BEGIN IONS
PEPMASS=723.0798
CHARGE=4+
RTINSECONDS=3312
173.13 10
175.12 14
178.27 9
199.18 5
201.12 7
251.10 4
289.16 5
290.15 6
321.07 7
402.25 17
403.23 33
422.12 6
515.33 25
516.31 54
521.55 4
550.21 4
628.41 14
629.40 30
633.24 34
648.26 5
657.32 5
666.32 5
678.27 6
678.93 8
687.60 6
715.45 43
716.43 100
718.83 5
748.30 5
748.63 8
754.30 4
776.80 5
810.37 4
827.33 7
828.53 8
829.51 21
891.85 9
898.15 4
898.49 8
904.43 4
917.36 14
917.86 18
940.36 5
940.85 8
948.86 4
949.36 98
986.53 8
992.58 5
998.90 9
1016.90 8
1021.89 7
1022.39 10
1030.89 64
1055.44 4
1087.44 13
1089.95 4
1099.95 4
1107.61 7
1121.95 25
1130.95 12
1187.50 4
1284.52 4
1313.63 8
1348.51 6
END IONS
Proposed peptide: C[Carbamidomethyl]C[Carbamidomethyl]TKPESERM[Oxidation]PC[Carbamidomethyl]TEDYLSLILN[Deamidated]R
Reliability: 95%
Not ruled out: none
Elemental formula: C118H193N33O43S4
Error: +3.0 ppm
Intensity explained: 69%
Backbone bonds with an ion: 15 of 22
Protein: Albumin (ALB, P02769)
Precursor neutral mass: 2888.290 Da
Order taken from the database: P5-M10, P11-C12
Peak identities:
internal-LS-CO	173.13
y(1)	175.12
internal-LS	201.12
y(2)	290.15
b(2)	321.07
y(3)	403.23
b(3)	422.12
y(4)	516.31
b(4)	550.21
y(5)	629.40
b(15)³⁺	633.24
b(10)²⁺	648.26
b(16)³⁺	687.60
y(6)	716.43
parent-NH3⁴⁺	718.83
b(18)³⁺	754.30
b(12)²⁺	776.80
b(13)²⁺	827.33
y(7)	829.51
b(14)²⁺	891.85
b(15)-H2O²⁺	940.36
b(15)-NH3²⁺	940.85
b(15)²⁺	949.36
y(8)	992.58
b(16)-H2O²⁺	1021.89
b(16)-NH3²⁺	1022.39
b(16)²⁺	1030.89
b(17)²⁺	1087.44
y(9)	1107.61
b(18)-H2O²⁺	1121.95
b(18)²⁺	1130.95
b(19)²⁺	1187.50

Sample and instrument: Sampled organism(s): Saccharomyces cerevisiae. Sample conditions: run type: fraction series; material: purified MCM2-7 double hexamer-Sld3/Sld7 protein complex; treatment: BS3 crosslinking; dose: 5 mM BS3; extract: tryptic peptides, size exclusion enriched crosslinked peptides; fraction: SEC fraction 8. The proteins were cleaved with trypsin. Spectrometer: Orbitrap Fusion Lumos.